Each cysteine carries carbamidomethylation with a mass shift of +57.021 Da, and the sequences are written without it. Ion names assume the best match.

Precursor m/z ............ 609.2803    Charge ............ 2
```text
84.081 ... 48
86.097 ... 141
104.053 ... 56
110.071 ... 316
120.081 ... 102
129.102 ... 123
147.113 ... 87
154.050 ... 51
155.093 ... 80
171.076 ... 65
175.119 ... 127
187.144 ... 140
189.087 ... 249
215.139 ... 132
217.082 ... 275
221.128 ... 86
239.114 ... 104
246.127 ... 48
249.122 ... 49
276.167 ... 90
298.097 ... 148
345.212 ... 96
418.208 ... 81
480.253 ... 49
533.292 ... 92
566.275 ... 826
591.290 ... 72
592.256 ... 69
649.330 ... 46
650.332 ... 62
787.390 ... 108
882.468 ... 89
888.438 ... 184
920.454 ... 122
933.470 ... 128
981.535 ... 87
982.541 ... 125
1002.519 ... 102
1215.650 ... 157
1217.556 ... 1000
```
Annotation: y1 147.113 | y8 920.454 | b2 298.097 | y1-18 129.102 | immonium K-17 84.081 | immonium L/I 86.097 | immonium M 104.053 | immonium H 110.071
Putative IDs: {"HCPDMVSMIK": "60%"}

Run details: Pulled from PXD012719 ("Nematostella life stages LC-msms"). The specimen is from Nematostella vectensis. enzyme=trypsin. Spectra were acquired on Q Exactive. Processing: isotope clusters collapsed and converted to charge 1; other peaks left as measured.